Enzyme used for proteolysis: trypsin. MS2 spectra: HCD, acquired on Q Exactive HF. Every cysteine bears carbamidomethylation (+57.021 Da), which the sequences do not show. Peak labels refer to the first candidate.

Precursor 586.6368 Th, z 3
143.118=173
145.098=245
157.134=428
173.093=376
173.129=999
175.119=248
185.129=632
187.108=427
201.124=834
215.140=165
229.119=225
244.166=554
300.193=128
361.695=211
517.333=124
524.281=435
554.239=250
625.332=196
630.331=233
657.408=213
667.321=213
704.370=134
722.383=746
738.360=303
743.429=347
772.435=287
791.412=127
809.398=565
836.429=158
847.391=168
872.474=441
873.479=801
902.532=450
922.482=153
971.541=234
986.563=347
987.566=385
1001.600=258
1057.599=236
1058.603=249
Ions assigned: 175.119: y1 | 187.108: a2 | 361.695: y6²⁺ | 524.281: y4 | 554.239: b5 | 625.332: y5 | 667.321: b6 | 704.370: y6-H2O | 722.383: y6 | 738.360: b7 | 809.398: b8 | 836.429: y7 | 922.482: b9
Best hit: DVAMHIAAINPTYVSR
P(correct): 99%
Alternatives: -
Elemental formula: C77H124N22O23S; Matched intensity: 29%; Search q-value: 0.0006; Residues whose order the peaks leave open: D1-H5, Y13-S15